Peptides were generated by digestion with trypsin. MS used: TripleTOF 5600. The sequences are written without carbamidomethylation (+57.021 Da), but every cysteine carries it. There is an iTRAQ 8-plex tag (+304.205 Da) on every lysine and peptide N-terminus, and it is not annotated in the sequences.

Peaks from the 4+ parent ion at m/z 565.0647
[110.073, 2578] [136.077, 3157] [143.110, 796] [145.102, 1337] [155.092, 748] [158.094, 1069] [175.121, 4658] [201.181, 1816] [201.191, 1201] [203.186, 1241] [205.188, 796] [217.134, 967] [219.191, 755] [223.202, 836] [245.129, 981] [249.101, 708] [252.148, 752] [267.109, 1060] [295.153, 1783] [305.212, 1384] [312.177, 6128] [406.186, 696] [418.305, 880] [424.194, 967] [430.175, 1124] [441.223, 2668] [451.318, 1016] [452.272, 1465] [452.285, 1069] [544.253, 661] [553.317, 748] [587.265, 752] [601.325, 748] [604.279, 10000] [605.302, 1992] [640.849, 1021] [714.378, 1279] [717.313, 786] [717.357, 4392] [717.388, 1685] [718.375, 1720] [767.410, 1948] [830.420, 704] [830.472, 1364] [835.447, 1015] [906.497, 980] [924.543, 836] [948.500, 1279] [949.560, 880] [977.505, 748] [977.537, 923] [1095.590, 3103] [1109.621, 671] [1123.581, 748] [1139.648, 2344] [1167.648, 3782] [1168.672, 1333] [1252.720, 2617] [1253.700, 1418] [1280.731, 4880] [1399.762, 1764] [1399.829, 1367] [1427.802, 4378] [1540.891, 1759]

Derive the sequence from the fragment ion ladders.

Precursor m/z 565.0647, charge 4+, neutral mass 2256.230 Da.

y series, reading in from the C-terminus, initial value water plus a proton (19.018):
y1 175.121: +156.103 = R
y2 312.177: +137.056 = H
y3 441.223: +129.046 = E
y4 604.279: +163.056 = Y
y5 717.357: +113.078 = L/I
y7 977.505: +260.148 = a gap, perhaps F + L/I
From the end of the y ladder to the whole peptide (MH+): 1279.73 = an open gap

b series, read from the N-terminus, starting from a proton (1.007):
b1 452.285: +451.278 = F with the terminal +304.21
b? 767.410: +315.125 = a gap, perhaps E + W
b? 1167.648: +400.238 = an open gap
b? 1280.731: +113.083 = L/I
b? 1427.802: +147.071 = F
b? 1540.891: +113.089 = L/I

Putting the steps together: F[315.125][400.238]LFLLYEHR. This is not a full sequence. I and L are not distinguished.

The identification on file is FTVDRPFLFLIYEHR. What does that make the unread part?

TVD weighs 315.143, for the gap of 315.125.
RPF weighs 400.222, for the gap of 400.238.
Whole peptide: calculated 2256.236 Da, measured 2256.230.

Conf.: secure
What each peak is: 110.073 [imm. H]; 136.077 [imm. Y]; 158.094 [y1-NH3]; 175.121 [y1]; 217.134 [PF-CO internal]; 245.129 [PF internal]; 267.109 [EH internal]; 295.153 [y2-NH3]; 305.212 [whole tag]; 312.177 [y2]; 424.194 [y3-NH3]; 430.175 [YEH internal]; 441.223 [y3]; 452.285 [b1]; 587.265 [y4-NH3]; 604.279 [y4]; 717.357 [y5]; 767.410 [b4]; 906.497 [b5-NH3]; 977.505 [y7]; 1139.648 [a7]; 1167.648 [b7]; 1280.731 [b8]; 1427.802 [b9]; 1540.891 [b10]